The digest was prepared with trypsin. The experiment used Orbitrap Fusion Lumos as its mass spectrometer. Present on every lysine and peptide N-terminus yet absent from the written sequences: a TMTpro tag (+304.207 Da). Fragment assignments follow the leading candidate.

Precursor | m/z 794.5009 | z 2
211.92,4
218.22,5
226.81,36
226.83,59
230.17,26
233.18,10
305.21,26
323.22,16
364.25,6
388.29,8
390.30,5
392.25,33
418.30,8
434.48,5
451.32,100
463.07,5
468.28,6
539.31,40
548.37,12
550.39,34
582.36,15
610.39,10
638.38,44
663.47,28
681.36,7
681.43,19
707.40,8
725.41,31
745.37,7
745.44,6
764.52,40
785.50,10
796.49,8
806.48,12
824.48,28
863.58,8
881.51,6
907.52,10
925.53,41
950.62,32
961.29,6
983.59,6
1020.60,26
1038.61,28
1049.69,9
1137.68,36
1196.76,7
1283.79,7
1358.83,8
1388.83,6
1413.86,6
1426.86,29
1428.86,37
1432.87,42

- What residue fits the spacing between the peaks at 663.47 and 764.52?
  Difference 101.05, in line with threonine (T) (residue mass 101.05).

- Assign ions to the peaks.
  305.21: tag ion; 364.25: a1; 392.25: b1; 451.32: y1; 539.31: b2; 550.39: y2; 610.39: a3; 638.38: b3; 663.47: y3; 707.40: b4-H2O; 725.41: b4; 764.52: y4; 785.50: precursor-H2O^2; 796.49: a5; 806.48: b5-H2O; 824.48: b5; 863.58: y5; 907.52: b6-H2O; 925.53: b6; 950.62: y6; 1020.60: b7-H2O; 1038.61: b7; 1049.69: y7; 1137.68: b8; 1196.76: y8

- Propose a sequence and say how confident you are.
  SFVSVTLVK
Posterior probability: 0.99

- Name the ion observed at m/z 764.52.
  m/z 764.52 is due to y4, that is, the last 4 residues (TLVK), charge 1+.

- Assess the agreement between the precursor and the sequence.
  Error -1.3 ppm vs. calculated m/z 794.5019.

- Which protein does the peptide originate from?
  Putative xanthine dehydrogenase accessory factor (XdhC, Q6MJY1), residues 19 to 27.

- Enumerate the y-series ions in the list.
  y1, y2, y3, y4, y5, y6, y7 and y8.